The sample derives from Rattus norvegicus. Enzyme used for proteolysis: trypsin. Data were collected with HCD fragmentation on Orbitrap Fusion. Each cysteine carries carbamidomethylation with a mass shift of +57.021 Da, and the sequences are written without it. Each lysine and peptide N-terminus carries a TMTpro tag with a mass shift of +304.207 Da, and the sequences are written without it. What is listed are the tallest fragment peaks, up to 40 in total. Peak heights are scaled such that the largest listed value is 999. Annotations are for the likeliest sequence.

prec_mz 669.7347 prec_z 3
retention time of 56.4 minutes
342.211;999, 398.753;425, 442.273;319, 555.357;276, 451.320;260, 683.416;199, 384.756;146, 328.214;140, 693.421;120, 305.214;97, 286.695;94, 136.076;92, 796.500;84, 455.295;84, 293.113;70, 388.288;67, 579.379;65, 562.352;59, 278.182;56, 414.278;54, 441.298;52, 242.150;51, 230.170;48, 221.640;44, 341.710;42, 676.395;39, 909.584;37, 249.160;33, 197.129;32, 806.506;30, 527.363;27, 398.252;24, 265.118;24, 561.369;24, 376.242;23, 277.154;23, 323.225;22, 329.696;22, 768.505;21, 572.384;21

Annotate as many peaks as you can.
ion	m/z
y1	451.320
y2	579.379
y3	693.421
y4	806.506
b1	442.273
b1(2+)	221.640
b2	555.357
b2(2+)	278.182
b3	683.416
b3(2+)	342.211
b4	796.500
b4(2+)	398.753
b5	909.584
b5(2+)	455.295
y2-H2O	561.369
y2-NH3	562.352
y3-NH3	676.395
a1	414.278
a2	527.363
a4	768.505
int. LQ	242.150
int. IY-CO	249.160
int. YE-CO	265.118
int. IY	277.154
int. YE	293.113
immonium Y	136.076
cleaved tag	305.214

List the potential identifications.
  HLQIIYEINQK	99%

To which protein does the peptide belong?
Glycogen phosphorylase, liver form (Pygl, P09811), residues 400 to 410.

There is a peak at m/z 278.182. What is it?
m/z 278.182, ion b2(2+), the first 2 residues (HL), charge 2+.